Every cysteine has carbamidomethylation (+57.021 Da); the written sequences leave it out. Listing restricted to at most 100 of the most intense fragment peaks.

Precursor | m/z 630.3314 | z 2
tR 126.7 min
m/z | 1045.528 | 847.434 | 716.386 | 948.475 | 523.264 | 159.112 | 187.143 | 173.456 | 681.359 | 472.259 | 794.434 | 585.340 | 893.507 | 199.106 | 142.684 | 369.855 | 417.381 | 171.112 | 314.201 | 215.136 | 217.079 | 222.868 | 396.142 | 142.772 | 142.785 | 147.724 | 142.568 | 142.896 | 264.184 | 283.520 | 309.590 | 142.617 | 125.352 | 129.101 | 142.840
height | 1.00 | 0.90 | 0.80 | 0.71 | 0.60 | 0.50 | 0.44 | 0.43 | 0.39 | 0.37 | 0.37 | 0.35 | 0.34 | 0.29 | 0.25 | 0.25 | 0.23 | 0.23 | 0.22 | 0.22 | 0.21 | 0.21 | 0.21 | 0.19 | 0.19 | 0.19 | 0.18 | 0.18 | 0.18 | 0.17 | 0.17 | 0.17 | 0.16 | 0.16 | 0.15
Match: LTPTMMLYAGR[Label:13C(6)]
Confidence in the match: 99%
Error: -2.1 ppm | Intensity explained: 51% | Cleavages seen: 6 of 10 | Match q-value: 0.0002 | Protein's organism: Homo sapiens
Assignments: 472.259 = y4; 585.340 = y5; 716.386 = y6; 847.434 = y7; 948.475 = y8; 1045.528 = y9; 523.264 = y9^2; 215.136 = b2; 187.143 = a2; 171.112 = internal TP-28; 199.106 = internal TP

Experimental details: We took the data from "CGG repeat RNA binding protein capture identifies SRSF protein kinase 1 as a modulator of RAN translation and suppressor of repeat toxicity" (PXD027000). The sample comes from Homo sapiens. Conditions of this sample: strain: HEK293T; material: cells; extract: FLAG pull-down of PP7-tagged RNA. The digest was prepared with trypsin. How were the spectra acquired? On Orbitrap Fusion, using HCD.